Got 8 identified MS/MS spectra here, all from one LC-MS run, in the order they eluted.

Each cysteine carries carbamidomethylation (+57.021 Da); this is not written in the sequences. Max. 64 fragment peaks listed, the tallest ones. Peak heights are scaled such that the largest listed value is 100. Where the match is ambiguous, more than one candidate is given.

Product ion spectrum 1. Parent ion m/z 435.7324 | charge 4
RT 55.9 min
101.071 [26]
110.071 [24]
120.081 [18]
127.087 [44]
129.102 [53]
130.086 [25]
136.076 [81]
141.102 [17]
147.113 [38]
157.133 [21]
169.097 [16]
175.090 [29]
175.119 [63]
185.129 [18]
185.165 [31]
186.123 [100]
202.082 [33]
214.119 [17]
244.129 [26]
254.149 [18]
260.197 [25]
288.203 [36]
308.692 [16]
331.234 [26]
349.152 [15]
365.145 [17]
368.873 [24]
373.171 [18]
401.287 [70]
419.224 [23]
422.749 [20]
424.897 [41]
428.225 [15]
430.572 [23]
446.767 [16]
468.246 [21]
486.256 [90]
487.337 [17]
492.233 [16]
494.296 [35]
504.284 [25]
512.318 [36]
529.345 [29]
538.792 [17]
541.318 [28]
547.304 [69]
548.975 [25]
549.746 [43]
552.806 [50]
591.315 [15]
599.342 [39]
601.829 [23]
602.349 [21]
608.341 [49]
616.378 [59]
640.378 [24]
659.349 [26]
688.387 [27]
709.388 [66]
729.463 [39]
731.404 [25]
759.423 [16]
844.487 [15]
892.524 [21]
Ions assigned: y1+ +R = 175.119 | y2+ +I = 288.203 | y3+ +L = 401.287 | y4+ +Q = 529.345 | b9++ = 492.233 | b10++ +D = 549.746 | y4-NH3+ = 512.318 | a2+ = 175.090 | imm(Q) = 101.071 | imm(H) = 110.071
Sequences that fit: {"AMLHTDKGEDLQLIR": "90%"}
Mods: none | Intensity explained: 18% | Residues whose order the peaks leave open: A1-E9

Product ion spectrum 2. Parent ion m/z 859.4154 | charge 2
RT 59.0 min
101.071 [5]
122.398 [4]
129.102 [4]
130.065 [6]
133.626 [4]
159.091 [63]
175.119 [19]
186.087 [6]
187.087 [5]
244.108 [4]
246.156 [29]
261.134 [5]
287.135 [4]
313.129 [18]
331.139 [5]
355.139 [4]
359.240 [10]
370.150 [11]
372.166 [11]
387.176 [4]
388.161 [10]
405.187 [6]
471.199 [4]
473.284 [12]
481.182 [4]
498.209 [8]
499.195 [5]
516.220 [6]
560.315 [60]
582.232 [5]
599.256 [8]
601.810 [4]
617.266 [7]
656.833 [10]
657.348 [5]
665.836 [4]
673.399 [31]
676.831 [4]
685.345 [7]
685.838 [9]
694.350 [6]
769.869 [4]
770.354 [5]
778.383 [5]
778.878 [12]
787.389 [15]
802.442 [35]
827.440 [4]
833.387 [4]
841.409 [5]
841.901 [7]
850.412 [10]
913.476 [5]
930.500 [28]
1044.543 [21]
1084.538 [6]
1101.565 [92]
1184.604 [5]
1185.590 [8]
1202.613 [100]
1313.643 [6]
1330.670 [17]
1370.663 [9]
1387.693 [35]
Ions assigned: y1+ +R = 175.119 | y2+ +A = 246.156 | y3+ +I = 359.240 | y4+ +N = 473.284 | y5+ +S = 560.315 | y6+ +I = 673.399 | y7+ +E = 802.442 | y8+ +Q = 930.500 | y9+ +N = 1044.543 | y10+ +G = 1101.565 | y11+ +T = 1202.613 | y11++ = 601.810 | y12+ +Q = 1330.670 | y12++ = 665.836 | y13+ +G = 1387.693 | y13++ = 694.350 | y14++ +W = 787.389 | b3+ +GSW = 331.139 | b4+ +G = 388.161 | b5+ +Q = 516.220 | b6+ +T = 617.266 | y8-NH3+ = 913.476 | y10-NH3+ = 1084.538 | y11-H2O+ = 1184.604 | y11-NH3+ = 1185.590 | y12-NH3+ = 1313.643 | y12-H2O++ = 656.833 | y13-NH3+ = 1370.663 | y13-H2O++ = 685.345 | y13-NH3++ = 685.838 | y14-H2O++ = 778.383 | y14-NH3++ = 778.878 | b3-H2O+ = 313.129 | b4-H2O+ = 370.150 | b5-H2O+ = 498.209 | b5-NH3+ = 499.195 | b6-H2O+ = 599.256 | prec-H2O++ = 850.412 | int(GQ) = 186.087 | int(WG) = 244.108 | int(GQT) = 287.135 | int(WGQ) = 372.166 | imm(Q) = 101.071 | imm(W) = 159.091
Sequences that fit: {"GSWGQTGNQEISNIAR": "99%"}
Mods: none | Intensity explained: 89% | Residues whose order the peaks leave open: G1-S2

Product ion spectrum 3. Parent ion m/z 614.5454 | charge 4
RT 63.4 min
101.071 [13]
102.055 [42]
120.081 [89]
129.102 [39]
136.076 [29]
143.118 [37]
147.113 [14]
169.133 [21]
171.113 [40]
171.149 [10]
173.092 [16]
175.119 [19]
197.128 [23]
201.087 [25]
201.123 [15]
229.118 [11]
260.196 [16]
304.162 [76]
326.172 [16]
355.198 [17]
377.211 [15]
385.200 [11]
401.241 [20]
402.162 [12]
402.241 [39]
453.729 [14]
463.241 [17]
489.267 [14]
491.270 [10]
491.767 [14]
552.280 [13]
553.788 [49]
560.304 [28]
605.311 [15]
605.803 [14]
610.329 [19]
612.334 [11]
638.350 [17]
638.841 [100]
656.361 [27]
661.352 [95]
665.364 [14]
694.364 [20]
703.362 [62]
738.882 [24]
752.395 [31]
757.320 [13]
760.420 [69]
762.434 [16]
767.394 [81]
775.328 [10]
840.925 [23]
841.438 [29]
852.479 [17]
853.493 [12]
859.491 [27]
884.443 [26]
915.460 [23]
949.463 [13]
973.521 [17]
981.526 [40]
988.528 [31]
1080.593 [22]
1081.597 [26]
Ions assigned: y1+ +R = 175.119 | y2+ +E = 304.162 | y6++ = 385.200 | y7++ +H = 453.729 | y9++ +TV = 553.788 | y10++ +I = 610.329 | y11++ +G = 638.841 | y12++ +E = 703.362 | y13++ +A = 738.882 | y14++ +G = 767.394 | y15++ +F = 840.925 | y16++ +S = 884.443 | b2+ +VA = 171.113 | b7+ = 775.328 | y3-NH3+ = 402.162 | y12-H2O++ = 694.364 | b7-H2O+ = 757.320 | a2+ = 143.118 | int(AE-CO) = 173.092 | int(AE) = 201.087 | int(TV) = 201.123 | int(LD) = 229.118 | imm(E) = 102.055 | imm(F) = 120.081
Sequences that fit: {"VALDCESFGAEGITVHPRPDER": "99%"}
Mods: only the fixed ones | Intensity explained: 47% | Source protein: Pyridoxine 5'-phosphate synthase (pdxJ, A0A6N2XH73) | Taxon: Bacteroides intestinalis | Residues whose order the peaks leave open: V1-A2, L3-E6, T14-V15, P17-D20
Another precursor seems to contribute: LKDTPTPVEVVTANDIK (3+, m/z 614.01): y1+ = 147.113 | y2+ = 260.196 | y4+ = 489.267 | y5+ = 560.304 | b6+ = 656.361 | y6+ = 661.352 | y7+ = 760.420 | b8+ = 852.479 | y8+ = 859.491 | b9+ = 981.526 | y9+ = 988.528 | b10+ = 1080.593

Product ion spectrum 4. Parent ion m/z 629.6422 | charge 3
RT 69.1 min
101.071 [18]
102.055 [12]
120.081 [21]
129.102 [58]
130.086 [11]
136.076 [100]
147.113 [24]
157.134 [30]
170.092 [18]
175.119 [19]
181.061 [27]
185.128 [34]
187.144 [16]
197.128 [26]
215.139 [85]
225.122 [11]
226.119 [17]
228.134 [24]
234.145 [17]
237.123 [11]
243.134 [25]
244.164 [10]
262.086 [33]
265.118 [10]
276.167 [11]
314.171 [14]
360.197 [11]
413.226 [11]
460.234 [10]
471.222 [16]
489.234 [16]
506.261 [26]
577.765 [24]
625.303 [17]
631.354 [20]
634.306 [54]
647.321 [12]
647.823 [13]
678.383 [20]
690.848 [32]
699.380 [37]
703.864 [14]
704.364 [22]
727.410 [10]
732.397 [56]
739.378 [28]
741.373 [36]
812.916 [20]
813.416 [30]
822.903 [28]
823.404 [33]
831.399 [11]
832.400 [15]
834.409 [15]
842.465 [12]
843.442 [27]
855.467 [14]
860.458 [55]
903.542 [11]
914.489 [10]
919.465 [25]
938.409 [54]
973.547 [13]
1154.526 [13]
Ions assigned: y1+ +K = 147.113 | y4+ +PFD = 506.261 | y7+ +SHT = 831.399 | y10+ +ADH = 1154.526 | y10++ = 577.765 | y11++ +I = 634.306 | y12++ +I = 690.848 | y13++ +T = 741.373 | y14++ +Y = 822.903 | b2+ +EL = 243.134 | y1-H2O+ = 129.102 | y1-NH3+ = 130.086 | y11-H2O++ = 625.303 | b2-H2O+ = 225.122 | b4-H2O+ = 489.234 | a1+ = 102.055 | a2+ = 215.139 | imm(F) = 120.081 | imm(Y) = 136.076 | y14++ iso1 = 823.404
Sequences that fit: {"ELYTIIADHSHTPFDK": "90%"}
Mods: none | Intensity explained: 41% | Source protein: ATP-dependent Clp protease proteolytic subunit (clpP, A0A139LTP7) | Taxon: Bacteroides intestinalis | Residues whose order the peaks leave open: E1-L2, A7-H9, S10-T12, P13-D15

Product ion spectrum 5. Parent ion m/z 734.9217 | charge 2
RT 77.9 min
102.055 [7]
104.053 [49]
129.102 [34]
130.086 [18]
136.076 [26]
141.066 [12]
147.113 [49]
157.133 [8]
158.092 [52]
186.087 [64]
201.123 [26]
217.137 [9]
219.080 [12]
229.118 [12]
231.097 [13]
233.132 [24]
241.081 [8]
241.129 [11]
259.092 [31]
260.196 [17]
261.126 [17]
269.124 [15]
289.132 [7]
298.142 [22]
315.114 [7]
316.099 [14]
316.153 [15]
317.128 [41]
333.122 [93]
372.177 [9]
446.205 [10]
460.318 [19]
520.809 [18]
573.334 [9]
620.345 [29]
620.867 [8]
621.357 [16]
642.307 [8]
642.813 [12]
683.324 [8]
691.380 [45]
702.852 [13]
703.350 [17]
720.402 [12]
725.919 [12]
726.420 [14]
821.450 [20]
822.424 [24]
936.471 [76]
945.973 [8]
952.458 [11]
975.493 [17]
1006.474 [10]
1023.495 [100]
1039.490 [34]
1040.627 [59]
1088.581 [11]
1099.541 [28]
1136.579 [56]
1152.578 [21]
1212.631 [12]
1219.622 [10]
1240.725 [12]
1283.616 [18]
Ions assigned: y1+ +K = 147.113 | y9++ = 520.809 | y11+ +SL = 1240.725 | y11++ = 620.867 | b2+ +EV = 229.118 | b3+ +S = 316.153 | y1-H2O+ = 129.102 | y1-NH3+ = 130.086 | b3-H2O+ = 298.142 | a1+ = 102.055 | a2+ = 201.123 | prec-H2O++ = 725.919 | prec-H2O++ iso1 = 726.420
Sequences that fit: {"EVSLPEELRGIVK": "90%"}
Mods: none | Intensity explained: 16% | Source protein: Aspartate carbamoyltransferase regulatory chain (pyrI, A0A139LID5) | Taxon: Bacteroides intestinalis | Residues whose order the peaks leave open: E1-V2, P5-V12
Another precursor seems to contribute: NAM[Oxidation]LSNMACSLIK (2+, m/z 734.85): b2+ = 186.087 | y2+ = 260.196 | b3+ = 333.122 | b4+ = 446.205 | y5+ = 620.345 | y6+ = 691.380 | y7+ = 822.424 | y8+ = 936.471 | y9+ = 1023.495 | y10+ = 1136.579 | y11+ = 1283.616

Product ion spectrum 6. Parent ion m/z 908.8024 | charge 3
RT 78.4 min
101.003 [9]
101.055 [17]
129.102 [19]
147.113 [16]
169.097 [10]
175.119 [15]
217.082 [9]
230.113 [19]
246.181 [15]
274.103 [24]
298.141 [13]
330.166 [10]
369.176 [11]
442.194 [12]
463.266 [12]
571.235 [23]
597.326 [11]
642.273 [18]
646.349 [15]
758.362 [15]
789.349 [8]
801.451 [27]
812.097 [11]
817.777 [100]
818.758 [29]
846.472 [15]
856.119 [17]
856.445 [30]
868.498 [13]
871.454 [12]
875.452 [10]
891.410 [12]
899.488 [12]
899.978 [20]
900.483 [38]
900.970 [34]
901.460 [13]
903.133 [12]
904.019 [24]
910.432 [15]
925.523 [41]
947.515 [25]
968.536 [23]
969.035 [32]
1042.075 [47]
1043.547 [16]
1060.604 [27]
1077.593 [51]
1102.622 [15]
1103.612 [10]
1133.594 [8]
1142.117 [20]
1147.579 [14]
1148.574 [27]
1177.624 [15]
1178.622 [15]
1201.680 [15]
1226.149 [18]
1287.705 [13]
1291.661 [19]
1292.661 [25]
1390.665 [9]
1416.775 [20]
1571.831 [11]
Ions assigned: y1+ +R = 175.119 | y8+ = 925.523 | y8++ = 463.266 | y15++ = 868.498 | y16++ +A = 904.019 | y17++ +E = 968.536 | y18++ +F = 1042.075 | y19++ +A = 1077.593 | y20++ +E = 1142.117 | y21++ +A = 1177.624 | y22++ +P = 1226.149 | y22+++ = 817.777 | y23+++ +D = 856.119 | b3+ +TGD = 274.103 | b5+ +PA = 442.194 | b6+ +E = 571.235 | b7+ +A = 642.273 | b8+ +F = 789.349 | y20-NH3++ = 1133.594 | prec-NH3+++ = 903.133 | int(PAE) = 298.141 | int(PAEA) = 369.176 | y17++ iso1 = 969.035
Sequences that fit: {"TGDPAEAFEAAQKLQELPKNSNPIR": "90%"}
Mods: none | Intensity explained: 44% | Source protein: Small ribosomal subunit protein uS14 (rpsN, A0A139L2T4) | Taxon: Bacteroides intestinalis | Residues whose order the peaks leave open: T1-G2, A11-L17, P18-I24

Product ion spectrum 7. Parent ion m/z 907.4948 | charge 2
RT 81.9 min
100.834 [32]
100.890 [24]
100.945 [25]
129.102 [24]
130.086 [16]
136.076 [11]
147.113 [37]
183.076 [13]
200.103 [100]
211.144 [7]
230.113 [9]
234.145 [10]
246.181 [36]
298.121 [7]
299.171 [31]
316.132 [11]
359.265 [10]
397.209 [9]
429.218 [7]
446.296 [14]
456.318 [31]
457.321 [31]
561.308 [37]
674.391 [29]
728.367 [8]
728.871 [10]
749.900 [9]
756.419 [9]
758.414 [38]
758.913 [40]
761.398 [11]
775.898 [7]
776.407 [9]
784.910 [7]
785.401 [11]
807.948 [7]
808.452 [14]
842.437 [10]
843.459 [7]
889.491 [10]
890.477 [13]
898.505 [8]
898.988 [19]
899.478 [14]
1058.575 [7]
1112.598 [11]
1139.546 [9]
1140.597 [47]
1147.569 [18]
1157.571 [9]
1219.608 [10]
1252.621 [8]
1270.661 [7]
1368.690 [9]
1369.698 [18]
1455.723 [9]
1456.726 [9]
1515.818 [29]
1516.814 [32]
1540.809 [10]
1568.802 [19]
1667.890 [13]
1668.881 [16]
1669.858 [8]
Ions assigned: y1+ +K = 147.113 | y2+ +V = 246.181 | y3+ +L = 359.265 | y4+ +S = 446.296 | y6+ +PM = 674.391 | y10+ = 1058.575 | y14+ = 1515.818 | y14++ = 758.414 | y15++ +V = 807.948 | b2+ +AQ = 200.103 | b3+ +V = 299.171 | b7+ = 756.419 | b11+ = 1140.597 | b13+ +PM = 1368.690 | b14+ +S = 1455.723 | b14++ = 728.367 | b15+ +L = 1568.802 | b15++ = 784.910 | b16+ +V = 1667.890 | y1-H2O+ = 129.102 | y1-NH3+ = 130.086 | y14-NH3++ = 749.900 | b2-NH3+ = 183.076 | b15-H2O++ = 775.898 | a11+ = 1112.598 | a15+ = 1540.809 | prec-NH3++ = 898.988 | int(PMS-H2O) = 298.121 | int(PMS) = 316.132 | int(PMSL) = 429.218 | b14++ iso1 = 728.871 | y14++ iso1 = 758.913 | b15-H2O++ iso1 = 776.407 | b14+ iso1 = 1456.726 | y14+ iso1 = 1516.814 | b16+ iso1 = 1668.881
Sequences that fit: {"AQVPGFRPGMVPMSLVK": "99%"}
Mods: none | Intensity explained: 63% | Residues whose order the peaks leave open: A1-Q2, P4-R7, P8-V11, P12-M13

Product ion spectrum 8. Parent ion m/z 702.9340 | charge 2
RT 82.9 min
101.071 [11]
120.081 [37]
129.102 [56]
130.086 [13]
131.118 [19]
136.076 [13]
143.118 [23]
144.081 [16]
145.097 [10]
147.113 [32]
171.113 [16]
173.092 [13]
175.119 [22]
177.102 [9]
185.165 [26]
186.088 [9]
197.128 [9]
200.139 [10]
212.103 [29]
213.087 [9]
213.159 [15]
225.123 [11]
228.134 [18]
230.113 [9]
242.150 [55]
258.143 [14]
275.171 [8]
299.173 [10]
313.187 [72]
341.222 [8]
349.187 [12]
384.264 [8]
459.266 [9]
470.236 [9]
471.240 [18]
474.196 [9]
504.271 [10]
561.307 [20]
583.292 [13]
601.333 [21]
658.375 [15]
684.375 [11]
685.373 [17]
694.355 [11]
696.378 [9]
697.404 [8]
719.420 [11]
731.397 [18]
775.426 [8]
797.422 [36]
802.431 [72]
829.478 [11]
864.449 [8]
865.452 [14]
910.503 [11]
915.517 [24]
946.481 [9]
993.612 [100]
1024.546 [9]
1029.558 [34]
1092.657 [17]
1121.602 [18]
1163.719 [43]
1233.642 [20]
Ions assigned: y1+ +K = 147.113 | y8+ = 993.612 | y10+ +AV = 1163.719 | b2+ +IQ = 242.150 | b3+ +A = 313.187 | y1-H2O+ = 129.102 | y1-NH3+ = 130.086 | b2-NH3+ = 225.123 | int(QAV) = 299.173 | imm(Q) = 101.071 | imm(F) = 120.081
Sequences that fit: {"IQAVPTFIIFKK": "90%"}
Mods: none | Intensity explained: 35% | Residues whose order the peaks leave open: I1-Q2, P5-K11
Another precursor seems to contribute: GIDPNITIYCLK (2+, m/z 703.87): b2+ = 171.113 | y4+ = 583.292 | y5+ = 696.378 | y6+ = 797.422 | y7+ = 910.503 | y8+ = 1024.546 | y9+ = 1121.602

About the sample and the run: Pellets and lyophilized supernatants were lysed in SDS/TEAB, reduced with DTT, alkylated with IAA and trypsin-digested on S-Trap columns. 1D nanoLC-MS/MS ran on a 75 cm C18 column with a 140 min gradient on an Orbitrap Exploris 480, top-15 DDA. The proteins were cleaved with trypsin. Acquisition details: instrument Orbitrap Exploris 480, fragmentation HCD.